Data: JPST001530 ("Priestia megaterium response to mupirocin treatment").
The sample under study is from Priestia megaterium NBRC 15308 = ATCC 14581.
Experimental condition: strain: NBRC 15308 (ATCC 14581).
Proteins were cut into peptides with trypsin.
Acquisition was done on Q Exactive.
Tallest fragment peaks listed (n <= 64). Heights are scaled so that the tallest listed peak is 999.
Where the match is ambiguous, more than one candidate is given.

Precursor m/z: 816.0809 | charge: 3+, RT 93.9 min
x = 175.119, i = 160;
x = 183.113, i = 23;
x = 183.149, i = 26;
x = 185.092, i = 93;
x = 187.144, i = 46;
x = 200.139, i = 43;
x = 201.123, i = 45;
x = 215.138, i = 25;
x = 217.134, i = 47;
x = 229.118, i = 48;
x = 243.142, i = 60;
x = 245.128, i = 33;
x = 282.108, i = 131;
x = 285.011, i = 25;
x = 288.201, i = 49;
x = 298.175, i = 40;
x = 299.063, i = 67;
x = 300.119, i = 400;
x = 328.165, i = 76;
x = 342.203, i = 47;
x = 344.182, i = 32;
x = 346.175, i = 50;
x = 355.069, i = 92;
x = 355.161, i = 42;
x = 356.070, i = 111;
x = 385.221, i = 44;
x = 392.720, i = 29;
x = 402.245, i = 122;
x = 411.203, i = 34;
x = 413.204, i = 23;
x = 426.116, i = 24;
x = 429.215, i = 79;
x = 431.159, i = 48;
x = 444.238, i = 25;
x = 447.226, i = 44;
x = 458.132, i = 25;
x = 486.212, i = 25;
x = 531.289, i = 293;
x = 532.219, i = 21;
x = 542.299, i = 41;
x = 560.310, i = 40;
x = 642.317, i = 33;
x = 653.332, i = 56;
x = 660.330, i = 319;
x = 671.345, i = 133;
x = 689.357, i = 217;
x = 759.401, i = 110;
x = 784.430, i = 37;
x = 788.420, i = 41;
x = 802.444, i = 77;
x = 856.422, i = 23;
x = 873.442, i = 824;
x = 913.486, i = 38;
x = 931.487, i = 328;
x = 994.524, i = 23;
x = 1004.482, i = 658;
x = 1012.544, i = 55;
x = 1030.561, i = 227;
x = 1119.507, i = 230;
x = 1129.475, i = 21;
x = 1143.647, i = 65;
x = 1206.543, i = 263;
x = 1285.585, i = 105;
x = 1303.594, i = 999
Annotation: {"175.119": "y1", "288.201": "y2", "402.245": "y3", "531.289": "y4", "660.330": "y5", "759.401": "y6", "873.442": "y8", "1004.482": "y9", "1119.507": "y10", "1206.543": "y11", "1303.594": "y12", "243.142": "b2", "689.357": "b6", "802.444": "b7", "931.487": "b8", "1030.561": "b9", "1143.647": "b10", "385.221": "y3-NH3", "642.317": "y5-H2O", "856.422": "y8-NH3", "1285.585": "y12-H2O", "671.345": "b6-H2O", "784.430": "b7-H2O", "392.720": "b7-H2O++", "913.486": "b8-H2O", "1012.544": "b9-H2O", "185.092": "int(PS)", "187.144": "int(TI-CO)", "201.123": "int(EV-CO)", "215.138": "int(TI)", "217.134": "int(PF-CO)", "229.118": "int(EV)", "245.128": "int(PF)", "282.108": "int(PSD-H2O)", "298.175": "int(LPS)", "300.119": "int(PSD)", "328.165": "int(PFT-H2O)", "342.203": "int(IEV)", "344.182": "int(TIE)", "346.175": "int(PFT)", "413.204": "int(LPSD)", "431.159": "int(PSDM)", "447.226": "int(PFTT)", "560.310": "int(PFTTI)"}
Proposed sequence: KNPFTTIEVLPSDMGGVEENLR
Reliability: 0.99
Modifications: none | Molecular formula: C106H172N28O36S | Monoisotopic mass: 2445.2210 Da | Precursor error: -0.0 ppm | Cleavages seen: 16 of 21 | Protein: Lipoyl synthase (lipA, A0A0B6AIQ5) | Species: Priestia megaterium | Order not shown by the fragments: K1-N2, P3-T6